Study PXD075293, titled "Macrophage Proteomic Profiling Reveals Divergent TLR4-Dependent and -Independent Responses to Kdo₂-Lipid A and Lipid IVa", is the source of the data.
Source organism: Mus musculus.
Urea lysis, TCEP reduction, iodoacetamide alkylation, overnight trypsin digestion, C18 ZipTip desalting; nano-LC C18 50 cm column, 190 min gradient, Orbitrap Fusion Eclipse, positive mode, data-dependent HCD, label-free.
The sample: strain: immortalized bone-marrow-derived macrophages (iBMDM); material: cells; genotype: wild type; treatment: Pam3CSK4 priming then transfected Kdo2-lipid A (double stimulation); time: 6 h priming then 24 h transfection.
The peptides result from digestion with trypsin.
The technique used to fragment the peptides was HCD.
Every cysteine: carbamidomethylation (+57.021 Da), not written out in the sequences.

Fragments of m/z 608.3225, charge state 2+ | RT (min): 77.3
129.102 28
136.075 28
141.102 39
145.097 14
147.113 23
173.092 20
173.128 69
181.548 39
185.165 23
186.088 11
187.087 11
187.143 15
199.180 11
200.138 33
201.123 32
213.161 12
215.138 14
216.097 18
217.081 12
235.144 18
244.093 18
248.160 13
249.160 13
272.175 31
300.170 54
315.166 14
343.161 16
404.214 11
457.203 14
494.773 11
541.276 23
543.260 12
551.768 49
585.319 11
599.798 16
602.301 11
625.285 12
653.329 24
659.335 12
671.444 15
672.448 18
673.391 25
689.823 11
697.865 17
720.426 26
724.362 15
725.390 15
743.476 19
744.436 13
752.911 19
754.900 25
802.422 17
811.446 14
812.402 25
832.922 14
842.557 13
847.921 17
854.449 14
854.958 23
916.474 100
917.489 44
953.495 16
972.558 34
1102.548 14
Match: LWNEGVLAADK
Confidence: 99%
Theoretical neutral mass: 1214.6295 Da
Cleavages seen: 6 of 10
Source protein: Neutrophil cytosol factor 2 (Ncf2, O70145)
Protein positions: 9-19
Observed mass: 1214.630 Da
Order taken from the database: G5-L7, A8-D10
Marked peaks: 147.113 [y1]; 404.214 [y4]; 673.391 [y7]; 802.422 [y8]; 916.474 [y9]; 1102.548 [y10]; 300.170 [b2]; 543.260 [b4]; 129.102 [y1-H2O]; 315.166 [y3-H2O]; 272.175 [a2]; 599.798 [p-NH3++]